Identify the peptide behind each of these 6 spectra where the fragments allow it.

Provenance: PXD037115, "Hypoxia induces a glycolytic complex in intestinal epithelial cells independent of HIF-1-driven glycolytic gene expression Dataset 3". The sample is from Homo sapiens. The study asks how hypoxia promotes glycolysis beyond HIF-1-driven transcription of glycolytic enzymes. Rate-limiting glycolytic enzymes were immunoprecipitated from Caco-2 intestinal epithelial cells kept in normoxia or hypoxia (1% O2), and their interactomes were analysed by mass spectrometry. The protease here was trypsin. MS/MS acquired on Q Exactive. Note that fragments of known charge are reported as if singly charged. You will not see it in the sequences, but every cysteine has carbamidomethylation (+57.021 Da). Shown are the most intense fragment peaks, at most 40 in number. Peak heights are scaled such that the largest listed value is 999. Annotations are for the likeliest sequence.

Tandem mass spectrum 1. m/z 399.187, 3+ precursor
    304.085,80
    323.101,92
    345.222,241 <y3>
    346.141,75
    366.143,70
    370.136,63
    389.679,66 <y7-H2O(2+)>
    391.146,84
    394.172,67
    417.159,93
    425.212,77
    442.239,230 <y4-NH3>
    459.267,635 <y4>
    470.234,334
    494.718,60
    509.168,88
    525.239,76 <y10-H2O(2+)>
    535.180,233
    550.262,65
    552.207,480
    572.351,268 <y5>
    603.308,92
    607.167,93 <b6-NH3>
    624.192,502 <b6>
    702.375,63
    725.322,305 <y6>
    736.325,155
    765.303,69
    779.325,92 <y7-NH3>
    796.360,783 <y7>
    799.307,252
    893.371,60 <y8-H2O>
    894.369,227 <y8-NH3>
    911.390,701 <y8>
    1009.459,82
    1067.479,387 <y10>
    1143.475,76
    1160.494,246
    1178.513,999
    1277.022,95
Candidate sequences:
1. QGVDADINGLR + a calcium ion in place of two protons (+37.947 Da) (site open) - 0.90
Protein's organism: Homo sapiens

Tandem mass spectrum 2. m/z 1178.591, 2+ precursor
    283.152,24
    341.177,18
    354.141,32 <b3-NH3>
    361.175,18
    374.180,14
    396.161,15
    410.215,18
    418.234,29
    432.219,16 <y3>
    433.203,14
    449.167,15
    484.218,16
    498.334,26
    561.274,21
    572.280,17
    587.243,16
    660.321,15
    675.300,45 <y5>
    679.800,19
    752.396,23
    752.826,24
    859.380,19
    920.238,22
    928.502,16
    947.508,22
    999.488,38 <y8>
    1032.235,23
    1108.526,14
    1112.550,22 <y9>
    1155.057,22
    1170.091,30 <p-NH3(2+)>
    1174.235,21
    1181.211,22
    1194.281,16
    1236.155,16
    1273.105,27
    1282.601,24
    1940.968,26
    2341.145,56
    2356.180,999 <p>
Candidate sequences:
1. QQNAFYEILHLPNLNEEQR - 0.60
2. something unlisted - 0.40

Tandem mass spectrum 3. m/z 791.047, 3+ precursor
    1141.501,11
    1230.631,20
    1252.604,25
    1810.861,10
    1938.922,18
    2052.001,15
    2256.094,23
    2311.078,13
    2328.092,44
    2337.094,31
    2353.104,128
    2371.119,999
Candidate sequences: not identified

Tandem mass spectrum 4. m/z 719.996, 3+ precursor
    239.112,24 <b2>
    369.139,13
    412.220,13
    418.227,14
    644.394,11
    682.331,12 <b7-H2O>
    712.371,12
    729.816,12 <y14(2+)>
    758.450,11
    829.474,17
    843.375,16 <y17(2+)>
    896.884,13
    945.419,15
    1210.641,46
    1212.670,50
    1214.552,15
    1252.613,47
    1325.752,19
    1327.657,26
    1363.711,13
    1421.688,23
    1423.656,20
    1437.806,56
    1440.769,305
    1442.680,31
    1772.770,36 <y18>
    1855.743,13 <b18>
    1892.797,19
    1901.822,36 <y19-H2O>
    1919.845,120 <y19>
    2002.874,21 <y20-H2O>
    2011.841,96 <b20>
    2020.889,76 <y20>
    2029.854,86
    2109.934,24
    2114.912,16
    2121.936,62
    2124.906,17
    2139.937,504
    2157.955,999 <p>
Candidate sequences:
1. HTFSGVASVESSSGEAFHVGK with a potassium ion in place of a proton (+37.956 Da); the site is not settled - 0.40
2. something unlisted - 0.60

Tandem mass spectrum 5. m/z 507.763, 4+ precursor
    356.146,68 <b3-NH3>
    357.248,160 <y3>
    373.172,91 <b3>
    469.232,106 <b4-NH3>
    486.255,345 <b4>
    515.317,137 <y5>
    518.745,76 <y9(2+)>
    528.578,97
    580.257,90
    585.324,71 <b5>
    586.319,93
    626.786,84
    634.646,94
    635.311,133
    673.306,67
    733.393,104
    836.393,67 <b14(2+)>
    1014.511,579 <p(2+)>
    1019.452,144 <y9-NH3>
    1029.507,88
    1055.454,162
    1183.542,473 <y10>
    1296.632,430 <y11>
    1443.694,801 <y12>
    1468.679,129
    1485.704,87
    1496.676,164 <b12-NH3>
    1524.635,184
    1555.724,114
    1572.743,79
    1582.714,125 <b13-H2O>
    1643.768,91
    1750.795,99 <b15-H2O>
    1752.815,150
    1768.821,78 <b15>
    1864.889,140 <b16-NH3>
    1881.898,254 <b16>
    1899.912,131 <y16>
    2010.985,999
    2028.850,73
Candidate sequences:
1. KEDLVFIFWAPESAPLK with a potassium ion in place of a proton (+37.956 Da); the site is not settled - 0.90

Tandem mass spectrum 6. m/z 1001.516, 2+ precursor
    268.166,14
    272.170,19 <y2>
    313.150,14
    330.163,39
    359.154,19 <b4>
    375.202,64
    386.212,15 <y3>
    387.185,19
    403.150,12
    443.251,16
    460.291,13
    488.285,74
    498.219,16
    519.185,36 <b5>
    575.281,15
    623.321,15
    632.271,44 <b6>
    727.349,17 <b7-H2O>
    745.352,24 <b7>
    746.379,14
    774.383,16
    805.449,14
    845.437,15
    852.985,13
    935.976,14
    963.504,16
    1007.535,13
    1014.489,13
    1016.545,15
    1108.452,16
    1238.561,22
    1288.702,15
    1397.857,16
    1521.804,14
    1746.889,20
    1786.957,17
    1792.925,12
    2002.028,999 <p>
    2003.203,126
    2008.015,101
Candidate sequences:
1. SEAACLIVSVDETIKNPR - 0.85
2. something unlisted - 0.15
Formula: C84H144N24O30S
Theoretical neutral mass: 2001.0201 Da
Bond coverage: 6 of 17
Protein's organism: Homo sapiens
Specificity: one end was not made by the enzyme